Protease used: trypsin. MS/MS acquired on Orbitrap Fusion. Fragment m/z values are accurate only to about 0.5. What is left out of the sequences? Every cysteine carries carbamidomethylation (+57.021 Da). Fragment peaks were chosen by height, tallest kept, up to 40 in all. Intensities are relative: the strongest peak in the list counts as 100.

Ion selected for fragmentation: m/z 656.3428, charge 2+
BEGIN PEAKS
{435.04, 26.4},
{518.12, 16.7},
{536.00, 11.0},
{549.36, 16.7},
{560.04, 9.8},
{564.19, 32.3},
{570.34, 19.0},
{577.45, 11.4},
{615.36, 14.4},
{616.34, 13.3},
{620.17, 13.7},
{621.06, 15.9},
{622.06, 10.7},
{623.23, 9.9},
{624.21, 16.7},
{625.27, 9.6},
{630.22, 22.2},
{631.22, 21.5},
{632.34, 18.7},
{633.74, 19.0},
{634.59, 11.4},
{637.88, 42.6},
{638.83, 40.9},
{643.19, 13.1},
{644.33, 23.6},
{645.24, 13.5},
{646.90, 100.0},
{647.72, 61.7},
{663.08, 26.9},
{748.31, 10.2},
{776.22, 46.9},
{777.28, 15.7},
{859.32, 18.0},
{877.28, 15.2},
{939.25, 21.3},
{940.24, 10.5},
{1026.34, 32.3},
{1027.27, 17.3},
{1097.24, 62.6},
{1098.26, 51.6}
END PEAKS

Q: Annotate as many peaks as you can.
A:
435.04 → y5
564.19 → y6 +E
663.08 → y7 +V
776.22 → y8 +I
939.25 → y9 +Y
1026.34 → y10 +S
1097.24 → y11 +A
549.36 → y11 2+
536.00 → b5
748.31 → b7 +IV
877.28 → b8 +E
518.12 → b5-H2O
859.32 → b8-H2O
646.90 → precursor-H2O 2+
777.28 → y8 M+1
940.24 → y9 M+1
1027.27 → y10 M+1
1098.26 → y11 M+1

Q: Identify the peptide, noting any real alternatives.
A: TLASYIVEGGSSK
How sure: 99%